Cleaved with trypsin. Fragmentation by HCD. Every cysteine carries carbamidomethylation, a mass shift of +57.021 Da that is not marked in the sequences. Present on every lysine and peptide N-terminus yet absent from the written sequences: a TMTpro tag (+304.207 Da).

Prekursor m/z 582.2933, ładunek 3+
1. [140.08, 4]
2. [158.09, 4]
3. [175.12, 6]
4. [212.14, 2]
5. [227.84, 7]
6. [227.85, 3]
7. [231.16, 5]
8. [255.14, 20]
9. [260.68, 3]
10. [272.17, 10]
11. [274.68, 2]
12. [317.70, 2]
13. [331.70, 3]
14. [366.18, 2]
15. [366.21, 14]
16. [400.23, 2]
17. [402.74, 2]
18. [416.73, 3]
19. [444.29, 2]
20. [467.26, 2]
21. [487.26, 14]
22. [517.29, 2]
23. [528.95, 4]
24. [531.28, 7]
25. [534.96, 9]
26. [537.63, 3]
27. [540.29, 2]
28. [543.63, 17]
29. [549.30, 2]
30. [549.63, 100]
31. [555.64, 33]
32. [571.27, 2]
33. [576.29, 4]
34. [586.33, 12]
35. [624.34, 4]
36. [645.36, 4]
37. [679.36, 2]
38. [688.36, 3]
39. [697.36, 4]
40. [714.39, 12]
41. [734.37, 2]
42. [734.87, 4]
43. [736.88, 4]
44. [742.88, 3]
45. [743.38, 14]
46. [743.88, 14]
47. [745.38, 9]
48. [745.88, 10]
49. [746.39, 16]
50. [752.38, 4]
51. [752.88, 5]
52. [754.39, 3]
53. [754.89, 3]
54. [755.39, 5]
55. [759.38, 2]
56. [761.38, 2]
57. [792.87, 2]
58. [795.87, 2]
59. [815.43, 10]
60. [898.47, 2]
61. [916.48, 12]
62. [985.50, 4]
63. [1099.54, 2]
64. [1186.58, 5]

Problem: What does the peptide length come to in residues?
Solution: Residue count: 12.

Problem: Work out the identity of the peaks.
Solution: 175.12 -> y1+ +R, 272.17 -> y2+ +P, 400.23 -> y3+ +Q, 487.26 -> y4+ +S, 586.33 -> y5+ +V, 714.39 -> y6+ +Q, 815.43 -> y7+ +T, 916.48 -> y8+ +T, 231.16 -> b1++ +R, 274.68 -> b2++ +S, 331.70 -> b3++ +N, 158.09 -> y1-NH3+, 255.14 -> y2-NH3+, 697.36 -> y6-NH3+, 898.47 -> y8-H2O+, 985.50 -> y9-H3PO4+, 1099.54 -> y10-H3PO4+, 1186.58 -> y11-H3PO4+, 645.36 -> b3-NH3+, 366.21 -> b4-H3PO4++, 416.73 -> b5-H3PO4++, 467.26 -> b6-H3PO4++, 531.28 -> b7-H3PO4++, 571.27 -> b7-H2O++, 624.34 -> b9-H3PO4++, 688.36 -> b10-H3PO4++, 549.63 -> parent-H3PO4+++, 576.29 -> parent-H2O+++

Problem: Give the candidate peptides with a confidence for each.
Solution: RSNS[+79.9663]TTQVSQPR
Probability correct: 0.99

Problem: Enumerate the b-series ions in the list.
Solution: b1, b2 and b3.

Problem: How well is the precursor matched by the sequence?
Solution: Using the theoretical m/z of 582.2936, one obtains an error of -0.5 ppm.